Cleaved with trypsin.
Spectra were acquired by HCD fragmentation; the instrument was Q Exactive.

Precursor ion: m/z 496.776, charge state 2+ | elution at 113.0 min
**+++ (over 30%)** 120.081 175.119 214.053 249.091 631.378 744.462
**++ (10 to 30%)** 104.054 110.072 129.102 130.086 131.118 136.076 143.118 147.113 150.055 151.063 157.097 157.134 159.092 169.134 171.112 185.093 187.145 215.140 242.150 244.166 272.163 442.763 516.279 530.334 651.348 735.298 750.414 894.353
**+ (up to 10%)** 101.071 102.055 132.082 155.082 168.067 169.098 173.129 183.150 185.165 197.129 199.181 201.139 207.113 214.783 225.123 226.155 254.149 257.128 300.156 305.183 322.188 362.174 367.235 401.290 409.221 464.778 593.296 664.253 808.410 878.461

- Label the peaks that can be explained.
  175.119: y_1; 401.290: y_3; 530.334: y_4; 631.378: y_5; 744.462: y_6; 249.091: b_2; 362.174: b_3; 185.093: b_2-CH4SO; 464.778: p-CH4SO(2+); 102.055: Imm-E; 104.054: Imm-M

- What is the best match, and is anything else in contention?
  TM[Oxidation]LTELLR - 0.99